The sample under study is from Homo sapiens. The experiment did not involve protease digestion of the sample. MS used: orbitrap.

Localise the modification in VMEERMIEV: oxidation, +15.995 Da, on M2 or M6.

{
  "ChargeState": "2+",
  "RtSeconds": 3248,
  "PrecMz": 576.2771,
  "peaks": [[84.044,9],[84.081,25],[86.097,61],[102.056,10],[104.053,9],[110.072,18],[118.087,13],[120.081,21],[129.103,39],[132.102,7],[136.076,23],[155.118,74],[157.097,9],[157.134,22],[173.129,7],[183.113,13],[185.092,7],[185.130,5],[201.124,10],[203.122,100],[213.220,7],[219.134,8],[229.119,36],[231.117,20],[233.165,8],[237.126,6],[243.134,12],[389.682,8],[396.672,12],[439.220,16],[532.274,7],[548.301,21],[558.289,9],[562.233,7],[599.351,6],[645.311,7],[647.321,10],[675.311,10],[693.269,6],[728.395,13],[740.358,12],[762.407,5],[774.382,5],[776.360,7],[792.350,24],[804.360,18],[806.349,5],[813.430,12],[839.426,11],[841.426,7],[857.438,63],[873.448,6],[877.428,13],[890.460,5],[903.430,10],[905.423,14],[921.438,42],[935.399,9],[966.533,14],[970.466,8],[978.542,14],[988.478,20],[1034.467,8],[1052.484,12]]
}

Ion evidence (b2 at 231.117, b5 at 645.311 and y7 at 921.438) fits M6, not M2. VMEERM(ox)IEV, modified at M6.

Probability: 99%
Assigned peaks: 84.044 [immonium E-H2O]; 86.097 [immonium L/I]; 102.056 [immonium E]; 104.053 [immonium M]; 118.087 [y1]; 203.122 [a2]; 229.119 [y2-H2O]; 231.117 [b2]; 396.672 [b6++]; 562.233 [EERM(ox) internal]; 599.351 [y5-CH4SO]; 645.311 [b5]; 728.395 [y6-CH4SO]; 774.382 [y6-H2O]; 792.350 [b6]; 841.426 [b7-CH4SO]; 857.438 [y7-CH4SO]; 877.428 [a7]; 903.430 [y7-H2O]; 905.423 [b7]; 921.438 [y7]; 970.466 [b8-CH4SO]; 988.478 [y8-CH4SO]; 1034.467 [b8]; 1052.484 [y8]